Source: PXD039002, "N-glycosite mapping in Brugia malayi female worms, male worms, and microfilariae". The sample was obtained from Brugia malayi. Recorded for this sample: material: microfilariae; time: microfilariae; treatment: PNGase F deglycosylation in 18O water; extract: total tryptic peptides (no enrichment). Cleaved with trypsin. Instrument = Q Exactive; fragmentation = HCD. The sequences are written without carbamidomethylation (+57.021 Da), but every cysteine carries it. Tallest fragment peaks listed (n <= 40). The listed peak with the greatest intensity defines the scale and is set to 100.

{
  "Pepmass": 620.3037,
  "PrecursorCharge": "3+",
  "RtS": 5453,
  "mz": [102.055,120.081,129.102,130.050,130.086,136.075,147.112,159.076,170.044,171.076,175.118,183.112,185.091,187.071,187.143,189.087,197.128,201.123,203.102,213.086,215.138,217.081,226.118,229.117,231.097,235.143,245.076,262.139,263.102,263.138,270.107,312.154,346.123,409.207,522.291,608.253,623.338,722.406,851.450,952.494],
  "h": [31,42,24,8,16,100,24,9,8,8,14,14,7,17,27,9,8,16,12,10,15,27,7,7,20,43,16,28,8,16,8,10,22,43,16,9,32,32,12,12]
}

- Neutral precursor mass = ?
  Neutral mass = 3 × (m/z − 1.00728) = 1857.889 Da.

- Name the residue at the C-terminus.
  The residue is lysine (K).

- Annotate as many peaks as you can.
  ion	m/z
y1 +K	147.112
y2 +D	262.139
y3 +F	409.207
y4 +I	522.291
y5 +T	623.338
y6 +V	722.406
y7 +E	851.450
y8 +T	952.494
b2 +VY	263.138
b5 +TDE	608.253
y1-H2O	129.102
y1-NH3	130.086
a2	235.143
int(GE-CO)	159.076
int(VT-H2O)	183.112
int(GE)	187.071
int(TI-CO)	187.143
int(TD-CO)	189.087
int(TI-H2O)	197.128
int(VT)	201.123
int(ET-CO)	203.102
int(ET-H2O)	213.086
int(TI)	215.138
int(TD)	217.081
int(EV)	229.117
int(ET)	231.097
int(DE)	245.076
int(FD)	263.102
int(TDE)	346.123
imm E	102.055
imm F	120.081
imm Y	136.075

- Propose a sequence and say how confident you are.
  VYTDEIGETEVTIFDK
Estimated confidence: secure, 99%
Alternative assignments: n/a